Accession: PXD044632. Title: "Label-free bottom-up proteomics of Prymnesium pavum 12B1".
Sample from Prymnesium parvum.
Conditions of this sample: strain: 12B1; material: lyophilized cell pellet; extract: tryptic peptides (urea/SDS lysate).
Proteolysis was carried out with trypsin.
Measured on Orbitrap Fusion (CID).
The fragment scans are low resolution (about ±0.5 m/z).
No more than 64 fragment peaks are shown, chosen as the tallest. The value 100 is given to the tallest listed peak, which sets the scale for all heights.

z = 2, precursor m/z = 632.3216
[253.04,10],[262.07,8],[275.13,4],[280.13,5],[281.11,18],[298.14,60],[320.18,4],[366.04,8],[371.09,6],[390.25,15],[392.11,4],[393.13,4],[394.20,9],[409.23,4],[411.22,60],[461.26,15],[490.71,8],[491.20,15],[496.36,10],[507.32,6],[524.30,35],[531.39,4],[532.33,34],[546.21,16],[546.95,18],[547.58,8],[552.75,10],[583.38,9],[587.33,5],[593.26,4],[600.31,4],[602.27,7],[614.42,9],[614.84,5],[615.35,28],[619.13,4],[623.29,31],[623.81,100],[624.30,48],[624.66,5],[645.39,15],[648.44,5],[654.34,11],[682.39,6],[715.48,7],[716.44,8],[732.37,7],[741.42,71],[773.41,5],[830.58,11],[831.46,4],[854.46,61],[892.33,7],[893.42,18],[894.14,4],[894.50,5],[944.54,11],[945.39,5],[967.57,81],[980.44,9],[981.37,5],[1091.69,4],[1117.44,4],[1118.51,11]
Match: TAFNGGAIAASGAR (confidence 99%)
PTMs: none
Formula: C53H86N18O18
Precursor error: -6.4 ppm
Share of listed intensity explained: 32%
Bonds covered: 9 of 13
Species: Prymnesium parvum
Observed mass: 1262.629 Da
Order not shown by the fragments: T1-A2, S11-R14
Ion assignments: {"623.81": "precursor-H2O^2", "624.30": "precursor-NH3^2", "532.33": "y6", "546.21": "y12^2", "491.20": "b5", "461.26": "y5", "645.39": "y7", "390.25": "y4", "944.54": "y11", "830.58": "y10", "716.44": "y8", "602.27": "b7-NH3", "715.48": "b8-NH3", "732.37": "b8", "945.39": "y11 isotope", "773.41": "y9", "831.46": "y10 isotope", "320.18": "b3", "531.39": "b6-NH3", "1091.69": "y12"}